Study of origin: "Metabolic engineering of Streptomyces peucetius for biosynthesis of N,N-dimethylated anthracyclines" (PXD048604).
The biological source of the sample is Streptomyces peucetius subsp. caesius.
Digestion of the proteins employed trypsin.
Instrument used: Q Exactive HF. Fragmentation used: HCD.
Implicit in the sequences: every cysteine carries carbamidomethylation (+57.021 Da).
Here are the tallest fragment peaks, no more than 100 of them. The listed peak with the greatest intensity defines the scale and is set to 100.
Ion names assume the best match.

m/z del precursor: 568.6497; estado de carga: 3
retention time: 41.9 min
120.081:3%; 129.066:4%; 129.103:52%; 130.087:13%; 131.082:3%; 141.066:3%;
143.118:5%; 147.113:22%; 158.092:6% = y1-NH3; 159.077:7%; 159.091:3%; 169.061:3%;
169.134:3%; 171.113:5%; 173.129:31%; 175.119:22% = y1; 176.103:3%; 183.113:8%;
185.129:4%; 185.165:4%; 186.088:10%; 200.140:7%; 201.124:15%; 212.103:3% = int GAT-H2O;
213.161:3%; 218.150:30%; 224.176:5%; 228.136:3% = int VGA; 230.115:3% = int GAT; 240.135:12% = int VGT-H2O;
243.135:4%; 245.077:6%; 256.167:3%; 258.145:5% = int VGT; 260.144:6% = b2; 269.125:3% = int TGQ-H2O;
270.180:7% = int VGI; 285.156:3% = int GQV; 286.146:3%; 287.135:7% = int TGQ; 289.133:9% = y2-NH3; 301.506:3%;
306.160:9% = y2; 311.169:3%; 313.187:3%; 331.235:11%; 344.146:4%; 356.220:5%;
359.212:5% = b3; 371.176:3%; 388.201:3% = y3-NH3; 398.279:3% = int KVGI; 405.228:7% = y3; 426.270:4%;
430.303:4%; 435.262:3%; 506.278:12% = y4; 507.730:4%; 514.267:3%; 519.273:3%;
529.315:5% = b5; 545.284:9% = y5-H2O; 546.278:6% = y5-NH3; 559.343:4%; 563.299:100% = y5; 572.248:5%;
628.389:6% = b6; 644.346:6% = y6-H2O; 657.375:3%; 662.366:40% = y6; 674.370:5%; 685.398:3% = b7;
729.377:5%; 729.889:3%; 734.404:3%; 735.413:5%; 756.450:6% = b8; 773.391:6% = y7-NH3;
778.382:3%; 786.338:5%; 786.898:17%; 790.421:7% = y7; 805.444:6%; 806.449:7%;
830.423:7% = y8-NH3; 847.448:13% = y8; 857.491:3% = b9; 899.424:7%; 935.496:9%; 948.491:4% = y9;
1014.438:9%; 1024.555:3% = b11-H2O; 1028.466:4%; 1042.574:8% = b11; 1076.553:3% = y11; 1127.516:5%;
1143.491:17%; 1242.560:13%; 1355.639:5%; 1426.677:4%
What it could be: {"MKVGIVGATGQVGTVMR": 0.98}
Modifications: none; Molecular formula: C72H130N22O21S2; Theoretical neutral mass: 1702.9222 Da; Matched intensity: 45%; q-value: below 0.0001; Source protein: Aspartate-semialdehyde dehydrogenase (asd, A0ABY6IJY3); Location: 1-17; Protein's organism: Streptomyces peucetius; Measured neutral mass: 1702.927 Da; Stretches of unproven order: M1-K2, G4-I5